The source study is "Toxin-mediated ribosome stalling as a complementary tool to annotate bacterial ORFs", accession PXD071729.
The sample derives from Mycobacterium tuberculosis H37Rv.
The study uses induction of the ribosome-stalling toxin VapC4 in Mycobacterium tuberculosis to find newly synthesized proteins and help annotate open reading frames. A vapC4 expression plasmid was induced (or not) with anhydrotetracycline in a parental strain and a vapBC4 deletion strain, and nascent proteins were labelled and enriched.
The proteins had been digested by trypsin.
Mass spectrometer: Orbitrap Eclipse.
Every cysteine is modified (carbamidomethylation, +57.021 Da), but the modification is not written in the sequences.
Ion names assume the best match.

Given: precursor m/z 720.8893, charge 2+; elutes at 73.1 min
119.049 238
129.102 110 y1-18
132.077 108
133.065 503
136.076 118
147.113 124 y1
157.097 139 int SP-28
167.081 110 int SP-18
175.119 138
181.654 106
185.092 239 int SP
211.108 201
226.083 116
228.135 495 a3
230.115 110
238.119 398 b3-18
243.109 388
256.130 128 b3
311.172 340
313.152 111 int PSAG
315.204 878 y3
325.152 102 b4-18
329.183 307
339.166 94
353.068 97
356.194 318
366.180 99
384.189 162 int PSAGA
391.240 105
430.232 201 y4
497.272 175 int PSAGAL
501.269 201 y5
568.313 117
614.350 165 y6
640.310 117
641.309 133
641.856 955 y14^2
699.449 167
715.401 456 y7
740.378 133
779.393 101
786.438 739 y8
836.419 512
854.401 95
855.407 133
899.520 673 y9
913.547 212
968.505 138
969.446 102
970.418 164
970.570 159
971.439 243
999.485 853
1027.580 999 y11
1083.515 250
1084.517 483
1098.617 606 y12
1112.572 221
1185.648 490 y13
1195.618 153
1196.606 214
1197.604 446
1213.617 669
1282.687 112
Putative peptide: ASPSAGALATIADPAK [0.99]
Molecular formula: C62H105N17O22
Monoisotopic mass: 1439.7620 Da
Precursor mass error: +1.4 ppm
Share of listed intensity explained: 48%
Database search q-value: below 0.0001
Stretches of unproven order: A1-S2, G6-A7, P14-A15
Likely also present: VQTIYGGTTEIMK (2+, m/z 720.88): 329.183 b3, 391.240 y3, 836.419 y8, 999.485 y9, 1112.572 y10, 1213.617 y11